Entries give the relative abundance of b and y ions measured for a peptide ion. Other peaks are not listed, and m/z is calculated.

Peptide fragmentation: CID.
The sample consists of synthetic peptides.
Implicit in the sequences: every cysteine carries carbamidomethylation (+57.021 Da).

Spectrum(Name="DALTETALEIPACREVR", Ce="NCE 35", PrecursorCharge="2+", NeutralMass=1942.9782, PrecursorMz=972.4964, ions=[
    (274.187, 18, "y2"),
    (300.155, 4, "b3"),
    (401.203, 7, "b4"),
    (403.230, 16, "y3"),
    (500.771, 78, "y8++"),
    (530.246, 4, "b5"),
    (559.331, 11, "y4"),
    (565.293, 13, "y9++"),
    (621.835, 18, "y10++"),
    (631.293, 10, "b6"),
    (657.353, 23, "y11++"),
    (702.330, 34, "b7"),
    (707.877, 100, "y12++"),
    (719.362, 8, "y5"),
    (771.385, 3, "b14++"),
    (772.398, 52, "y13++"),
    (790.399, 6, "y6"),
    (815.415, 22, "b8"),
    (822.922, 35, "y14++"),
    (879.464, 34, "y15++"),
    (885.441, 4, "b16++"),
    (887.452, 84, "y7"),
    (944.457, 45, "b9"),
    (1000.536, 95, "y8"),
    (1057.541, 11, "b10"),
    (1129.578, 22, "y9"),
    (1154.594, 2, "b11"),
    (1225.631, 49, "b12"),
    (1242.662, 12, "y10"),
    (1313.699, 12, "y11"),
    (1385.662, 1, "b13"),
    (1414.747, 4, "y12"),
    (1541.763, 7, "b14"),
    (1543.790, 6, "y13"),
    (1644.837, 7, "y14"),
    (1670.805, 80, "b15"),
    (1769.874, 33, "b16")
])

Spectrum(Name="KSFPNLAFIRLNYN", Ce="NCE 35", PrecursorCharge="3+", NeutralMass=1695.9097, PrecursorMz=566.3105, ions=[
    (216.134, 1, "b2"),
    (287.653, 1, "b5++"),
    (296.124, 11, "y2"),
    (340.180, 1, "y5++"),
    (344.195, 7, "b6++"),
    (363.203, 1, "b3"),
    (379.713, 19, "b7++"),
    (396.722, 2, "y6++"),
    (410.167, 4, "y3"),
    (453.248, 10, "b8++"),
    (460.255, 1, "b4"),
    (470.256, 12, "y7++"),
    (509.790, 7, "b9++"),
    (523.251, 6, "y4"),
    (574.298, 5, "b5"),
    (587.840, 16, "b10++"),
    (644.382, 11, "b11++"),
    (667.864, 1, "y11++"),
    (679.352, 9, "y5"),
    (687.382, 13, "b6"),
    (701.404, 66, "b12++"),
    (741.399, 1, "y12++"),
    (758.420, 15, "b7"),
    (782.935, 100, "b13++"),
    (784.915, 3, "y13++"),
    (792.436, 7, "y6"),
    (905.488, 6, "b8"),
    (939.505, 12, "y7"),
    (1010.542, 1, "y8"),
    (1018.572, 1, "b9"),
    (1123.626, 1, "y9")
])

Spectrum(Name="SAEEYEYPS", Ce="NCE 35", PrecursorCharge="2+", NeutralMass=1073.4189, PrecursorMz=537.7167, ions=[
    (159.076, 10, "b2"),
    (203.103, 14, "y2"),
    (288.119, 17, "b3"),
    (366.166, 98, "y3"),
    (417.162, 33, "b4"),
    (495.209, 23, "y4"),
    (580.225, 21, "b5"),
    (658.272, 44, "y5"),
    (709.268, 100, "b6"),
    (787.314, 28, "y6"),
    (872.331, 44, "b7"),
    (916.357, 39, "y7"),
    (969.384, 2, "b8"),
    (987.394, 1, "y8")
])

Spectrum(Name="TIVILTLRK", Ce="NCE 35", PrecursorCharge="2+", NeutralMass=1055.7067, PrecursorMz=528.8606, ions=[
    (215.139, 38, "b2"),
    (259.176, 1, "y4++"),
    (303.214, 5, "y2"),
    (314.207, 39, "b3"),
    (315.719, 6, "y5++"),
    (372.261, 7, "y6++"),
    (416.298, 12, "y3"),
    (421.795, 100, "y7++"),
    (427.292, 17, "b4"),
    (455.808, 2, "b8++"),
    (478.337, 5, "y8++"),
    (517.346, 48, "y4"),
    (540.376, 2, "b5"),
    (630.430, 69, "y5"),
    (641.423, 2, "b6"),
    (743.514, 67, "y6"),
    (754.507, 1, "b7"),
    (842.582, 69, "y7"),
    (910.608, 13, "b8"),
    (955.666, 1, "y8")
])

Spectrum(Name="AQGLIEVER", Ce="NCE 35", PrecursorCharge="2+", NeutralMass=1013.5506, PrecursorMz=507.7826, ions=[
    (175.119, 2, "y1"),
    (200.103, 23, "b2"),
    (257.124, 9, "b3"),
    (304.162, 7, "y2"),
    (323.182, 1, "y5++"),
    (370.208, 21, "b4"),
    (403.230, 8, "y3"),
    (408.235, 1, "y7++"),
    (472.264, 6, "y8++"),
    (483.293, 14, "b5"),
    (532.273, 35, "y4"),
    (612.335, 3, "b6"),
    (645.357, 60, "y5"),
    (711.404, 4, "b7"),
    (758.441, 9, "y6"),
    (815.462, 100, "y7"),
    (840.446, 2, "b8"),
    (943.521, 1, "y8")
])

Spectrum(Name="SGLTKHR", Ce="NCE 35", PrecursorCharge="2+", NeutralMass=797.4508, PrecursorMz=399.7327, ions=[
    (145.061, 3, "b2"),
    (175.119, 48, "y1"),
    (244.147, 1, "b5++"),
    (258.145, 15, "b3"),
    (271.164, 18, "y4++"),
    (312.178, 100, "y2"),
    (327.706, 43, "y5++"),
    (356.217, 41, "y6++"),
    (359.193, 29, "b4"),
    (440.273, 40, "y3"),
    (487.287, 13, "b5"),
    (541.320, 76, "y4"),
    (624.346, 6, "b6"),
    (654.405, 4, "y5"),
    (711.426, 7, "y6")
])

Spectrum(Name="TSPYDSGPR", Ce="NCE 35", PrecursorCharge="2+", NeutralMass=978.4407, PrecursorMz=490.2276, ions=[
    (175.119, 1, "y1"),
    (189.087, 5, "b2"),
    (266.130, 1, "y5++"),
    (272.172, 1, "y2"),
    (286.140, 1, "b3"),
    (329.193, 1, "y3"),
    (396.188, 100, "y7++"),
    (416.225, 2, "y4"),
    (439.704, 1, "y8++"),
    (449.203, 1, "b4"),
    (531.252, 1, "y5"),
    (564.230, 1, "b5"),
    (651.262, 1, "b6"),
    (694.315, 1, "y6"),
    (708.284, 1, "b7"),
    (791.368, 16, "y7"),
    (805.336, 1, "b8"),
    (878.400, 1, "y8")
])

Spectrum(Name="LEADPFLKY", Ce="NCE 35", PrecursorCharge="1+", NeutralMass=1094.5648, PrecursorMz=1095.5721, ions=[
    (310.176, 2, "y2"),
    (314.171, 1, "b3"),
    (423.260, 4, "y3"),
    (429.198, 4, "b4"),
    (526.251, 2, "b5"),
    (570.329, 2, "y4"),
    (667.381, 100, "y5"),
    (673.319, 23, "b6"),
    (782.408, 4, "y6"),
    (786.403, 87, "b7"),
    (853.445, 15, "y7"),
    (914.498, 15, "b8"),
    (982.488, 1, "y8")
])

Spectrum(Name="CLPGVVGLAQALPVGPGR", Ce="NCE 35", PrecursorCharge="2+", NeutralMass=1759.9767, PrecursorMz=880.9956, ions=[
    (274.122, 1, "b2"),
    (329.193, 4, "y3"),
    (371.175, 1, "b3"),
    (386.215, 6, "y4"),
    (428.196, 2, "b4"),
    (483.280, 3, "y10++"),
    (485.283, 3, "y5"),
    (527.265, 6, "b5"),
    (568.333, 1, "y12++"),
    (582.336, 100, "y6"),
    (617.867, 3, "y13++"),
    (626.333, 8, "b6"),
    (667.401, 1, "y14++"),
    (683.354, 4, "b7"),
    (695.420, 24, "y7"),
    (744.438, 69, "y16++"),
    (766.457, 8, "y8"),
    (796.439, 15, "b8"),
    (867.476, 10, "b9"),
    (894.516, 12, "y9"),
    (965.553, 15, "y10"),
    (995.534, 11, "b10"),
    (1066.571, 18, "b11"),
    (1078.637, 4, "y11"),
    (1135.658, 19, "y12"),
    (1179.655, 71, "b12"),
    (1234.727, 14, "y13"),
    (1276.708, 1, "b13"),
    (1333.795, 2, "y14"),
    (1375.777, 6, "b14"),
    (1390.817, 1, "y15"),
    (1432.798, 2, "b15"),
    (1487.869, 6, "y16"),
    (1529.851, 1, "b16"),
    (1586.872, 3, "b17")
])

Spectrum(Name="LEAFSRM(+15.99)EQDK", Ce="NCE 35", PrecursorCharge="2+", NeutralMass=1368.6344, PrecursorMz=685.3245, ions=[
    (243.134, 16, "b2"),
    (262.140, 12, "y2"),
    (314.171, 13, "b3"),
    (390.198, 11, "y3"),
    (411.692, 1, "y6++"),
    (426.208, 1, "b7++"),
    (455.208, 3, "y7++"),
    (461.239, 3, "b4"),
    (519.241, 6, "y4"),
    (528.743, 17, "y8++"),
    (548.271, 2, "b5"),
    (554.758, 2, "b9++"),
    (564.261, 100, "y9++"),
    (612.272, 12, "b10++"),
    (628.782, 19, "y10++"),
    (666.276, 9, "y5"),
    (704.373, 10, "b6"),
    (822.377, 6, "y6"),
    (851.408, 6, "b7"),
    (909.409, 23, "y7"),
    (980.451, 30, "b8"),
    (1056.478, 8, "y8"),
    (1108.509, 22, "b9"),
    (1127.515, 54, "y9"),
    (1223.536, 40, "b10"),
    (1256.558, 1, "y10")
])